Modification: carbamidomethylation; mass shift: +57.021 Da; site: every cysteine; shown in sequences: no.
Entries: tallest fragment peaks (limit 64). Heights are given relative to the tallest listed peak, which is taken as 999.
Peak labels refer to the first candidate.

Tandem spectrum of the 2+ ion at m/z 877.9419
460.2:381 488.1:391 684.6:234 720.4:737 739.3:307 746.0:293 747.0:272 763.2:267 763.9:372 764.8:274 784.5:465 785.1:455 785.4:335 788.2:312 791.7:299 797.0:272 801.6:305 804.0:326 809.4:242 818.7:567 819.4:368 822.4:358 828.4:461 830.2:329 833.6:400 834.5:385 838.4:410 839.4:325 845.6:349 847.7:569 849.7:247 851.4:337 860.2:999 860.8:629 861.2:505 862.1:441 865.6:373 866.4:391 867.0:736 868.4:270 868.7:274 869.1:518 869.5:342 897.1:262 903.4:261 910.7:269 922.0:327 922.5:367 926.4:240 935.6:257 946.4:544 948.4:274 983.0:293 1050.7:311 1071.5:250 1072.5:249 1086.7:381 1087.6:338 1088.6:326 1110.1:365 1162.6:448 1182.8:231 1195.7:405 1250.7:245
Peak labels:
720.4 → y6
833.6 → y7 +L
946.4 → y8 +L
849.7 → y15++
809.4 → b8
922.5 → b9 +L
869.1 → precursor-H2O++
Possible peptides: {"GLFTSDSTLLDDIETK": "90%"}
Mods: none; Share of listed intensity explained: 13%; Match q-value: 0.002; Measured neutral mass: 1753.869 Da; Residues the ladder does not order: L2-T8, D11-K16

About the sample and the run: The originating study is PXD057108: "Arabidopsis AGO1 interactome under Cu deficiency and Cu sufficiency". Sample organism: Arabidopsis thaliana. Conditions of this sample: strain: Col-0; material: seedlings; time: 12 days growth; extract: Strep-Tactin affinity purification of TST-AGO1 complexes. The sample was digested using trypsin. MS instrument: Orbitrap Fusion | fragmentation: CID. Fragment tolerance: 0.5 m/z.